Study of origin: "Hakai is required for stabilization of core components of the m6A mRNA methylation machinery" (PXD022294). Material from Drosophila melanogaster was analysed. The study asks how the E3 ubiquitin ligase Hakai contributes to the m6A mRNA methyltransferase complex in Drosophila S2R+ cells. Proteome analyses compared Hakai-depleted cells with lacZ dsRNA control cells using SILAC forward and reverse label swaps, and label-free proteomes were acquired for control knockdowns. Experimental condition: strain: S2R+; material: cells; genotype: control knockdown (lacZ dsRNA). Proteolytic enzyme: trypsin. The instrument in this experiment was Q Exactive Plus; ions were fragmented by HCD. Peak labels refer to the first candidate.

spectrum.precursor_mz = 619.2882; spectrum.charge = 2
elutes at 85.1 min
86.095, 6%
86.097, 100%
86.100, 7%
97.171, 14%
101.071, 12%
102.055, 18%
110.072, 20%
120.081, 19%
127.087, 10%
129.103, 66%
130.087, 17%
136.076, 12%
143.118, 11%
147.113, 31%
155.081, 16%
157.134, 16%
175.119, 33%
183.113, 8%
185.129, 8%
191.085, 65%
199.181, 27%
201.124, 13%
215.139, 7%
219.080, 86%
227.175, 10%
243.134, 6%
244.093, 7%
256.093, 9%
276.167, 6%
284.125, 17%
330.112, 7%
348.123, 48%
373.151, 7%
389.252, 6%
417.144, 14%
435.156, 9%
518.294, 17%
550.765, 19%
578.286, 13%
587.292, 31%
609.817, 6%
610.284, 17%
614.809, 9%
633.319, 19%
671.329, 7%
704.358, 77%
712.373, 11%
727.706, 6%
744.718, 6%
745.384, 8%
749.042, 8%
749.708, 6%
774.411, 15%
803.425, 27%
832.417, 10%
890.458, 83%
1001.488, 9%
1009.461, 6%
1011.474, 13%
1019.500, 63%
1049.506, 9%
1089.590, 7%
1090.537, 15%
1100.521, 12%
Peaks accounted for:
ion	m/z
y1 +R	175.119
y2 +T	276.167
y3 +L	389.252
y4 +E	518.294
y5 +D	633.319
y6 +A	704.358
y7 +V	803.425
y8 +S	890.458
y9 +E	1019.500
y10 +A	1090.537
b2 +M(ox)A	219.080
b3 +E	348.123
b4 +S	435.156
y9-18	1001.488
b2-64	155.081
b3-64	284.125
b3-18	330.112
b4-18	417.144
a2	191.085
precursor-64^2+	587.292
precursor-18^2+	610.284
int. LT	215.139
int. EL	243.134
imm. L/I	86.097
imm. E	102.055
Proposed sequence: M(ox)AESVADELTR [very high, 99%]
Mods: oxidation on M1; Molecular formula: C49H84N14O21S; Calculated mass: 1236.5656 Da; Precursor error: -3.0 ppm; Share of listed intensity explained: 61%; Cleavages seen: 10 of 10; From protein: LD24616p (cno, Q95TT5); Observed mass: 1236.562 Da; Stretches of unproven order: none